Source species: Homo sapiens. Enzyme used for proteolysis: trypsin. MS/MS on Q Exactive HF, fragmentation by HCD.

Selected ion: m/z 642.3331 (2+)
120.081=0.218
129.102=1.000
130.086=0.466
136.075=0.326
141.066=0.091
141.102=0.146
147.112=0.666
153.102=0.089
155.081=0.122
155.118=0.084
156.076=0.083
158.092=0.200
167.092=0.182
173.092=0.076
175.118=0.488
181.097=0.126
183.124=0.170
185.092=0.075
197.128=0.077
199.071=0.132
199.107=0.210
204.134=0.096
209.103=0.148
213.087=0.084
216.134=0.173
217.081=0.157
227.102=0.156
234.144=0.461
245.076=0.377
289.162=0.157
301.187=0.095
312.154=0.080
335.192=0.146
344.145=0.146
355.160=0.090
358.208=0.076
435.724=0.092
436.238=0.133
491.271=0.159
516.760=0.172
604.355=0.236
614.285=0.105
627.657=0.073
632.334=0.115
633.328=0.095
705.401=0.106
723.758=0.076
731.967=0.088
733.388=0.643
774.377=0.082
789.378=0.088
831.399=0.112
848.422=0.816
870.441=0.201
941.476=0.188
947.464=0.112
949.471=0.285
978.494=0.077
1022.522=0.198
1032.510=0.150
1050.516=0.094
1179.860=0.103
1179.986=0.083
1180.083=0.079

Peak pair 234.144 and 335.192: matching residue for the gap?
Delta = 101.048; match: threonine (T) (residue mass 101.048).

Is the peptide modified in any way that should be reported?
Yes, specifically an acetaldehyde adduct on the N-terminus.

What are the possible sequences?
1. (+26.02)-RGPPGLEDTTSK 85%

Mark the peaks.
mz,ion
129.102,y1-H2O
848.422,b8
147.112,y1
130.086,y1-NH3
234.144,y2
245.076,internal ED
949.471,b9
604.355,b6
1022.522,a10
216.134,y2-H2O
516.760,b10-H2O²⁺
183.124,b1
491.271,b5
217.081,internal DT
1032.510,b10-H2O
335.192,y3
436.238,y4
199.071,internal DT-H2O
155.081,internal GP
831.399,b8-NH3
947.464,y9
633.328,precursor-H2O²⁺
1050.516,b10

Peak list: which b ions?
b1, b5, b6, b8, b9 and b10.

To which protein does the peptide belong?
Ubiquitin carboxyl-terminal hydrolase 19 (USP19, O94966), residues 12 to 23.